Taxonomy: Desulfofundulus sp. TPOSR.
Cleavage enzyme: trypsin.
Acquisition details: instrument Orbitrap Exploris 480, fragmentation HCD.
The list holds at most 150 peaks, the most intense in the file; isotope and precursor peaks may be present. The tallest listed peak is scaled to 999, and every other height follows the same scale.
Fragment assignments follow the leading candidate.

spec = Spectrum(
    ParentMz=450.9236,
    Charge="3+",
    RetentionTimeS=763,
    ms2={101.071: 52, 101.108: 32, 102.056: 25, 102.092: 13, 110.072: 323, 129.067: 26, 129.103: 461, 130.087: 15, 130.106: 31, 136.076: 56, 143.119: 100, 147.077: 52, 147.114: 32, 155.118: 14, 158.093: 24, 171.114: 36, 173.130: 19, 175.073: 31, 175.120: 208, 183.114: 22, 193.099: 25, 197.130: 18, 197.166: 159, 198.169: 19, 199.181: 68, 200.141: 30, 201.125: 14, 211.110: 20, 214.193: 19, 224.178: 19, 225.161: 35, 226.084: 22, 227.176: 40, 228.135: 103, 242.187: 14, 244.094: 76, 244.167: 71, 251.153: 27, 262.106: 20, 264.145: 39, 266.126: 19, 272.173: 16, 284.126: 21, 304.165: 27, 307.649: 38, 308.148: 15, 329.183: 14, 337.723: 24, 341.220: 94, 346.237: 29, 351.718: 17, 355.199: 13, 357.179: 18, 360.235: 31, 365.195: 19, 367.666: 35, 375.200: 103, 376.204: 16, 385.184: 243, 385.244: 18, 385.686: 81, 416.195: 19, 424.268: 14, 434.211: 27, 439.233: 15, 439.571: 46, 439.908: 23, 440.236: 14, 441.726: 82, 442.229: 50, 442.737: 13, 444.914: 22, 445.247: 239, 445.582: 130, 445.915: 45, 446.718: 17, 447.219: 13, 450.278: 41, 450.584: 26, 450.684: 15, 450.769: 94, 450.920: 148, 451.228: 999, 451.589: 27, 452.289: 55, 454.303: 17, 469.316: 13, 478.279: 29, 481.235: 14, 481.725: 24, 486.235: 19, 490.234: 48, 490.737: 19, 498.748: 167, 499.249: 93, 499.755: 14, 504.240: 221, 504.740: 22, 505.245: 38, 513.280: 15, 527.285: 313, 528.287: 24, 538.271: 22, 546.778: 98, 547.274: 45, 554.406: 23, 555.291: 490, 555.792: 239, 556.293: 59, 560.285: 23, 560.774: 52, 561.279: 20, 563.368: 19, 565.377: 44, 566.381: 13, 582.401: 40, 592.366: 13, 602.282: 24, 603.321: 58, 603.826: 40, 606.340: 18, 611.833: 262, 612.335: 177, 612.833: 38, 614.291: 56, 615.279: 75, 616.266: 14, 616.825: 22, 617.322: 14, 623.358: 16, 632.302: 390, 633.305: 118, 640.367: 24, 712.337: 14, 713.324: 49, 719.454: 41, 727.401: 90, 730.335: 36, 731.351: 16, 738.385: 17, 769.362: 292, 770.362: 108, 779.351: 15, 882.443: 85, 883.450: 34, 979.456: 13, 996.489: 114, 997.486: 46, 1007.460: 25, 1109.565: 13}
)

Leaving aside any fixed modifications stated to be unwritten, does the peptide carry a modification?
No, none.

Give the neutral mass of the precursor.
Result 1349.749 Da; calc: (m/z − 1.00728) × 3.

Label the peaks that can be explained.
mz,ion
175.120,y1+ +R
304.165,y2+ +E
375.200,y3+ +A
504.240,y4+ +E
632.302,y5+ +Q
769.362,y6+ +H
385.184,y6++
882.443,y7+ +L
441.726,y7++
996.489,y8+ +N
498.748,y8++
1109.565,y9+ +L
555.291,y9++
611.833,y10++ +I
242.187,b2+ +KI
469.316,b4+ +LN
582.401,b5+ +L
719.454,b6+ +H
360.235,b6++
424.268,b7++ +Q
158.093,y1-NH3+
486.235,y4-H2O+
614.291,y5-H2O+
615.279,y5-NH3+
307.649,y5-H2O++
979.456,y8-NH3+
490.234,y8-NH3++
546.778,y9-NH3++
603.321,y10-NH3++
224.178,b2-H2O+
225.161,b2-NH3+
565.377,b5-NH3+
351.718,b6-NH3++
101.108,a1+
214.193,a2+
554.406,a5+
445.247,precursor-NH3+++
450.920,precursor+++
199.181,int IL-CO
200.141,int LN-CO
227.176,int IL
228.135,int LN
251.153,int LH
266.126,int HQ
341.220,int ILN
365.195,int NLH
454.303,int ILNL
478.279,int LNLH
101.071,immonium Q
102.056,immonium E
110.072,immonium H
308.148,y5-H2O++ iso1
376.204,y3+ iso1
385.686,y6++ iso1
442.229,y7++ iso1
445.582,precursor-NH3+++ iso1
445.915,precursor-NH3+++ iso2
490.737,y8-NH3++ iso1
499.249,y8++ iso1
499.755,y8++ iso2
505.245,y4+ iso1
555.792,y9++ iso1
556.293,y9++ iso2
566.381,b5-NH3+ iso1
603.826,y10-NH3++ iso1
612.335,y10++ iso1
612.833,y10++ iso2
633.305,y5+ iso1
770.362,y6+ iso1
883.450,y7+ iso1
997.486,y8+ iso1

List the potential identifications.
KILNLHQEAER, 0.99

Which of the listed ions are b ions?
b2, b4, b5, b6 and b7.